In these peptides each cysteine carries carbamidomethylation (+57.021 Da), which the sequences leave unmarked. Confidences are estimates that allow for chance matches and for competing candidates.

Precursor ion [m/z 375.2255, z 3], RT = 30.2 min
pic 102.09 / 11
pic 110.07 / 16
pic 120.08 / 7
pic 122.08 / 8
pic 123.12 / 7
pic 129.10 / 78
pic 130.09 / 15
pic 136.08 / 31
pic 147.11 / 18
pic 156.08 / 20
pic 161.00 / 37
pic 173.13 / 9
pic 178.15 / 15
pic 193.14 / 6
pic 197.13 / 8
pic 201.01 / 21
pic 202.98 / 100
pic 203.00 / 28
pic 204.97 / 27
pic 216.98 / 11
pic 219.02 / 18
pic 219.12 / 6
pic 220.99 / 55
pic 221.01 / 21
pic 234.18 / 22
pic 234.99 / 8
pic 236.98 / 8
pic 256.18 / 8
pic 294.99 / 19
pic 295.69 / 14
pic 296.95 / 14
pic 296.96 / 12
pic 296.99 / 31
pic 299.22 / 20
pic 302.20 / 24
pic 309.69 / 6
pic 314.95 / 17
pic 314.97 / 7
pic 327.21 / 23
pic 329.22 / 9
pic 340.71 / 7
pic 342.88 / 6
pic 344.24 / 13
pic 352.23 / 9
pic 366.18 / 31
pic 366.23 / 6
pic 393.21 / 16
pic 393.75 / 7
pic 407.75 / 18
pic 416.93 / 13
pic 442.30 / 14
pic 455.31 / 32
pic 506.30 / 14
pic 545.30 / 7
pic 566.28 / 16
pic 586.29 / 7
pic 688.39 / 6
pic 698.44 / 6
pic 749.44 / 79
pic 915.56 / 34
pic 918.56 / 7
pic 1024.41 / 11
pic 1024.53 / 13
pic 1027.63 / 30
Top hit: RVAKYLM(ox)VK [99%]
Modified residues: oxidation on M7
Explained intensity: 24%
Cleavages seen: 6 of 8
Protein: Zinc finger ZZ-type and EF-hand domain-containing protein 1 (ZZEF1, O43149)
Organism: Homo sapiens
Precursor neutral mass: 1122.655 Da
Residues whose order the peaks leave open: R1-V2, M7-V8
Peak assignments: y1-H2O (129.10), b4 (455.31), imm(Y) (136.08), b3 (327.21), a3 (299.22), y1 (147.11), y3 (393.21), y1-NH3 (130.09), y4 (506.30), y4-CH4SO (442.30), y3-CH4SO (329.22), b2 (256.18), b2-NH3++ (120.08), b6++ (366.23), b5++ (309.69)

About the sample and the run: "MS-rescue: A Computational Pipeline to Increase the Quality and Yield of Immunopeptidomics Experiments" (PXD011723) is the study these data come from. The sample was prepared from Homo sapiens. Take into account that no protease digestion was applied to these peptides. MS used: Orbitrap Fusion Lumos.